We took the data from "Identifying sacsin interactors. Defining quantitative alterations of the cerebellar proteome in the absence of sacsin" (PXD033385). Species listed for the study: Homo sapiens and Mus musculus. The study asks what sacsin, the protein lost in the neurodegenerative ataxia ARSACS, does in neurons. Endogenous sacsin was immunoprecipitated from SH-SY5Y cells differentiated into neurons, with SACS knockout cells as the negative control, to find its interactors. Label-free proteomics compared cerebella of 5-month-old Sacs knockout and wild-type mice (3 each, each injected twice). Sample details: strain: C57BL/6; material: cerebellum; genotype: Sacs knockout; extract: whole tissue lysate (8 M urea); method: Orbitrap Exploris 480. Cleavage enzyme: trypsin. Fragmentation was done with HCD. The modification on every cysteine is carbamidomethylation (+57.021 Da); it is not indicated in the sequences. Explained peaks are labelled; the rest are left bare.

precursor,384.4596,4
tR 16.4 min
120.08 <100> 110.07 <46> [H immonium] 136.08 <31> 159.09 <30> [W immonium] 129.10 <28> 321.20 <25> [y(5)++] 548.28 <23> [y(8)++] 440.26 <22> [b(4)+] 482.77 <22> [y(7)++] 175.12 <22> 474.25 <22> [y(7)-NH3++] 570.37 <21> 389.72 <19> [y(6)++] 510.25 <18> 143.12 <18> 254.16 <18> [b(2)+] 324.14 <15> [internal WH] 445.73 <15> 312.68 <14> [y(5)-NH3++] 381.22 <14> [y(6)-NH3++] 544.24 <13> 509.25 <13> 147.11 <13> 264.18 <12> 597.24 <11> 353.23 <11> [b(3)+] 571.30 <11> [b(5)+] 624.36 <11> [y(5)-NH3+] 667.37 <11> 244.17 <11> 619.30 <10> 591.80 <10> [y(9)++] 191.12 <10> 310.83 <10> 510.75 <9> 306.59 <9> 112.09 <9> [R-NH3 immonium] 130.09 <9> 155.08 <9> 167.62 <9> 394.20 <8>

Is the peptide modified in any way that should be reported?
No reportable modification.

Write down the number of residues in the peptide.
The peptide is 12 residues long.

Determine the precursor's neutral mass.
1533.809 Da, which is the difference m/z − 1.00728 multiplied by 4.

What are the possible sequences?
RPVSMWHPVRRN (confidence 99%)

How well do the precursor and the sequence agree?
Calculated m/z: 384.4598; error: -0.4 ppm.